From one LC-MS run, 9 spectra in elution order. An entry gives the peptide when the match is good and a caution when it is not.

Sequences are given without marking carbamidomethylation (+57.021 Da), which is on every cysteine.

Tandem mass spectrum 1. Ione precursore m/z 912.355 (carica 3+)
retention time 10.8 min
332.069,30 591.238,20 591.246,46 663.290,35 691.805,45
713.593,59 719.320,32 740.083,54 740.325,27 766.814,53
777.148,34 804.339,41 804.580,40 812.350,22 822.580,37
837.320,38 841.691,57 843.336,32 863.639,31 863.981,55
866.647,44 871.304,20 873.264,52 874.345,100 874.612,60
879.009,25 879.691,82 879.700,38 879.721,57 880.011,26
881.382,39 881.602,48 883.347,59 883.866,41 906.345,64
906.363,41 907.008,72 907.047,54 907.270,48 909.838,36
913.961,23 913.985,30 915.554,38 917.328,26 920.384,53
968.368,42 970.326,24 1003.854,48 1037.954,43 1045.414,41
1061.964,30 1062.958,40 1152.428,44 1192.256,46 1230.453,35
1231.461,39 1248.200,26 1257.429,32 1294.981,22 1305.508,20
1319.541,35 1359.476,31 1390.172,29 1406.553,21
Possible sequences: unknown

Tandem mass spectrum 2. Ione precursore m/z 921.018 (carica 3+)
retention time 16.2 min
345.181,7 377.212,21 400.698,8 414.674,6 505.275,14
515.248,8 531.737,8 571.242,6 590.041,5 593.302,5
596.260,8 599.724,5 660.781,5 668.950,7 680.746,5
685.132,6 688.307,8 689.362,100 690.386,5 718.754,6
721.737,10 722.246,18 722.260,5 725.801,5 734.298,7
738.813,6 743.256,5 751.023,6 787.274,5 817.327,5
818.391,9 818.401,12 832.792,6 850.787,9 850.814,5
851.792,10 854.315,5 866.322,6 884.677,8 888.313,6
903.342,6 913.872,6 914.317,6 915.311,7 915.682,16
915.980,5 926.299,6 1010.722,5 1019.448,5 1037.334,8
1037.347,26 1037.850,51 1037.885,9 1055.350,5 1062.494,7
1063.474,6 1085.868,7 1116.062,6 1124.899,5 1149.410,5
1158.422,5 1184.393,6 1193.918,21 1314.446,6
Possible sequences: none found

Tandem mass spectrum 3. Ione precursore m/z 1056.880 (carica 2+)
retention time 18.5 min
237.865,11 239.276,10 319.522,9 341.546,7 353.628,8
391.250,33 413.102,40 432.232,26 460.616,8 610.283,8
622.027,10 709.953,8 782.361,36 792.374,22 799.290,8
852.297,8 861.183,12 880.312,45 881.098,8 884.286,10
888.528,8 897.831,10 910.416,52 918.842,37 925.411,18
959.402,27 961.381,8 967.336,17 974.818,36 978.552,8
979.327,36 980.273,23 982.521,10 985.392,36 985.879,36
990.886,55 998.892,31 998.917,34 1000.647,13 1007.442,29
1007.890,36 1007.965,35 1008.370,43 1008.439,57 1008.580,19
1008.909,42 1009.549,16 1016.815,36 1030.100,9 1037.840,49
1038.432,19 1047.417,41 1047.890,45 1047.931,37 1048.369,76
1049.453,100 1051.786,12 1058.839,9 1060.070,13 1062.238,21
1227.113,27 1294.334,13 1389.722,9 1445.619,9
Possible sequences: unidentified

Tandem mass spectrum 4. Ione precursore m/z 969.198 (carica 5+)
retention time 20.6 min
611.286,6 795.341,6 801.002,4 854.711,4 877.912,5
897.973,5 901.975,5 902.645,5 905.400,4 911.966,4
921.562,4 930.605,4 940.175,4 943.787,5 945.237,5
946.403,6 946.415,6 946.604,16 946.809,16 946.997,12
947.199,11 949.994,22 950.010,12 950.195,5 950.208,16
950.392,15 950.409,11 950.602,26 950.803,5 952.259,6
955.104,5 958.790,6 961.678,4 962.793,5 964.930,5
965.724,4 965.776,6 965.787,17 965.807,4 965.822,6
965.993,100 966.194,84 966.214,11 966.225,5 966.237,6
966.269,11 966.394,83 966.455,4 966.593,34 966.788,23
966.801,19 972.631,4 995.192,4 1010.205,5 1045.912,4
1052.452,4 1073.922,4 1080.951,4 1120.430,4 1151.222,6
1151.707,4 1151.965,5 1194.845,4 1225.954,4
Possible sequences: none found

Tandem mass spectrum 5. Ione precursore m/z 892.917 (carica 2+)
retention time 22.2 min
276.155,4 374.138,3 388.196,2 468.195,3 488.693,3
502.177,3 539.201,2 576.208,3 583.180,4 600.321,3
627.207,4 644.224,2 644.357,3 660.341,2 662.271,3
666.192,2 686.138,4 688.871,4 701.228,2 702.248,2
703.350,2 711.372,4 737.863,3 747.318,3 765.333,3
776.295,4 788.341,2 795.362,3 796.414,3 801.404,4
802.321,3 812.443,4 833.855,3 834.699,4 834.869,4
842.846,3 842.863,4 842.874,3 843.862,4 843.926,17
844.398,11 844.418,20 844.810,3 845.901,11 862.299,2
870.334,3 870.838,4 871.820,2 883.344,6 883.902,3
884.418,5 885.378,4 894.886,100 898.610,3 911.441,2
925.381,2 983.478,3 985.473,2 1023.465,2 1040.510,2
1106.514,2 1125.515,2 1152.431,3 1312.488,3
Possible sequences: not identified

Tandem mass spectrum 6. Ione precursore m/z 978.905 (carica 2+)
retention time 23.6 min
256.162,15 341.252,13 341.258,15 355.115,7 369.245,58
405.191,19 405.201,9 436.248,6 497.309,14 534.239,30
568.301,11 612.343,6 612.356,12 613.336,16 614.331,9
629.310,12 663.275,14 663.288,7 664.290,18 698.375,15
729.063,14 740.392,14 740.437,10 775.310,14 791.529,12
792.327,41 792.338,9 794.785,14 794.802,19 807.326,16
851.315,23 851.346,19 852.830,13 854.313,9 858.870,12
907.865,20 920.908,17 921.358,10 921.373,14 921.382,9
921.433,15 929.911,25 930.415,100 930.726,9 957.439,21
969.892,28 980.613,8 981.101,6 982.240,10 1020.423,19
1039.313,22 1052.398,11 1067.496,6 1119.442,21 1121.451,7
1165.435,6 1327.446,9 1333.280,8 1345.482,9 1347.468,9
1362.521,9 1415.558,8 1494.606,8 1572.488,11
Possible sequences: not identified

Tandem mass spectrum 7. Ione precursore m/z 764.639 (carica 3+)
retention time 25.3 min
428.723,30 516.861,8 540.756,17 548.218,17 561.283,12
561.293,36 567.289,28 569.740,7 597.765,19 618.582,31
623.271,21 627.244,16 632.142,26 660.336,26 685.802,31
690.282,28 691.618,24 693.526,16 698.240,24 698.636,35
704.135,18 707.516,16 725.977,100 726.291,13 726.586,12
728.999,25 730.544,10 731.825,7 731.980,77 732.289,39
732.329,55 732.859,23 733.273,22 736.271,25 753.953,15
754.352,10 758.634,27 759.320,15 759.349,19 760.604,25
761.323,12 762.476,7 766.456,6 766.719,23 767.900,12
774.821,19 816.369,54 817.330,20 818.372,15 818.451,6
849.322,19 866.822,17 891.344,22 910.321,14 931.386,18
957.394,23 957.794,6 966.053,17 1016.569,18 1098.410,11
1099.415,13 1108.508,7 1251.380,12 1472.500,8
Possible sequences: {"[Acetyl]-AGRPHPYDGNSS[Phospho]DPENWDR": 0.50, "[Acetyl]-AGRPHPY[Phospho]DGNSSDPENWDR": 0.05, "another sequence or form": 0.45}
Positional isomers that this scan does not fully resolve.
Fragment annotation (top candidate):
731.98: p-H3PO4^3+
816.37: y(6)
561.29: b(5)
758.63: p-H2O^3+
736.27: y(12)^2+
817.33: y(14)-H3PO4^2+
597.77: b(11)^2+
931.39: y(7)
1099.42: y(8) isotope
1098.41: y(8)

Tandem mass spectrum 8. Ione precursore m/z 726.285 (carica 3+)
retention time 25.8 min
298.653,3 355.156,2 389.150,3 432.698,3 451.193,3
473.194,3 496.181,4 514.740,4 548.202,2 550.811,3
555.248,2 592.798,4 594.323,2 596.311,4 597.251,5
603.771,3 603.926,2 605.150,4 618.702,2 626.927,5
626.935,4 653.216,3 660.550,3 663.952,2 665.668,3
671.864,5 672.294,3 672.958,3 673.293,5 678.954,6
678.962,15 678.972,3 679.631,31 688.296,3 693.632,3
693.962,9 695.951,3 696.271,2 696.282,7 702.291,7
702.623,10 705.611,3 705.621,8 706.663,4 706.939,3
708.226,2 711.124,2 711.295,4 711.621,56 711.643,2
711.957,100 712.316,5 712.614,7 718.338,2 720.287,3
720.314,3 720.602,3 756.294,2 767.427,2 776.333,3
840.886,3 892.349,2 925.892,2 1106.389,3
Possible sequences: no peptide assigned

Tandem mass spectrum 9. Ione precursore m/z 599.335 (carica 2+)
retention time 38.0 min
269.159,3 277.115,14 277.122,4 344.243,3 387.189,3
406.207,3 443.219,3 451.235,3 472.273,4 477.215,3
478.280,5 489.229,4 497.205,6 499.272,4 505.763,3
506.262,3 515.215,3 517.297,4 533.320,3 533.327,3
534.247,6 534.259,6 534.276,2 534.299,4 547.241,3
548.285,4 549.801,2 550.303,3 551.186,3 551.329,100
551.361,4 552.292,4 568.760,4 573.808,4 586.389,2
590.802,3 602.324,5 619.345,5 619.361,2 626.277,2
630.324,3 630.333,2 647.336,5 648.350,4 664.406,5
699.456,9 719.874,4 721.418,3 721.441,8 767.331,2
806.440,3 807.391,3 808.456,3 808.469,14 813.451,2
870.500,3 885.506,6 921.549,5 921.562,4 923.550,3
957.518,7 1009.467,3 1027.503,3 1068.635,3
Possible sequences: unassigned

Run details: The sample under study is from Homo sapiens. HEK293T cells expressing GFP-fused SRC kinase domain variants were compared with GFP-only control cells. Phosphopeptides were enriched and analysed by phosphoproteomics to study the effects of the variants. Lysate digested with EasyPep Mini kit; phosphopeptides enriched with High-Select TiO2 kit; LC-MS/MS. Protein digestion was performed with trypsin.